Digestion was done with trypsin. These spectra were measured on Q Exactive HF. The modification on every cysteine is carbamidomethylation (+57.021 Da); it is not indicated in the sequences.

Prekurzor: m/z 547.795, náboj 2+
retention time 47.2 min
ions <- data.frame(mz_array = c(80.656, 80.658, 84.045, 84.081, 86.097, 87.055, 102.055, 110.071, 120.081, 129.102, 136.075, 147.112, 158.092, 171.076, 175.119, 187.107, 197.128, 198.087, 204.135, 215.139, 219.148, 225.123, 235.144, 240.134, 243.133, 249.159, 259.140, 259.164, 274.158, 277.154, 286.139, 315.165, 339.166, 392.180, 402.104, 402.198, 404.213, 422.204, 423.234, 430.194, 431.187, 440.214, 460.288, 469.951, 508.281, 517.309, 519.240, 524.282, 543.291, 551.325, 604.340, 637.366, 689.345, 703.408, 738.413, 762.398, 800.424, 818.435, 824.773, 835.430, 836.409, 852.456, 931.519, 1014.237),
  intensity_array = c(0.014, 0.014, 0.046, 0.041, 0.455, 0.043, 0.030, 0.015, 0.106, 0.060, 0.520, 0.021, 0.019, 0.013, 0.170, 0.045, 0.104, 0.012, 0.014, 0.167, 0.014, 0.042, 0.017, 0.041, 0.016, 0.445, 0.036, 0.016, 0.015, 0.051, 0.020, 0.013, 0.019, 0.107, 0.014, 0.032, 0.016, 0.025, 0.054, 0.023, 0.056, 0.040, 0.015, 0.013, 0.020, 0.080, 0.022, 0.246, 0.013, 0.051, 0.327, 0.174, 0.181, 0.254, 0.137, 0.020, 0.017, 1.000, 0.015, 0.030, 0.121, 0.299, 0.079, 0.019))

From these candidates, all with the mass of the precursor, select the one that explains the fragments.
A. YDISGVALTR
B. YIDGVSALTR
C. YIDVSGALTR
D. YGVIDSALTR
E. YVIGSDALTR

C
Counting the matched b and y ions gives 5 for A, 7 for B, 9 for C, 3 for D and 3 for E.

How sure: 99%
Labelled peaks: {"Imm-L/I": 86.10, "Imm-Y": 136.08, "y1-NH3": 158.09, "y1": 175.12, "internal VS": 187.11, "internal LT-H2O": 197.13, "internal LT": 215.14, "a2": 249.16, "b2": 277.15, "internal VSGA": 315.17, "b3": 392.18, "y4": 460.29, "y5": 517.31, "y6": 604.34, "y7": 703.41, "y8-H2O": 800.42, "y8": 818.44, "y9": 931.52}
Apparently also in the isolation window: ASVFGLDEAGK [z=2] - y1 147.11, y2 204.14, y4 404.21, y5 519.24, y7 689.35, y8 836.41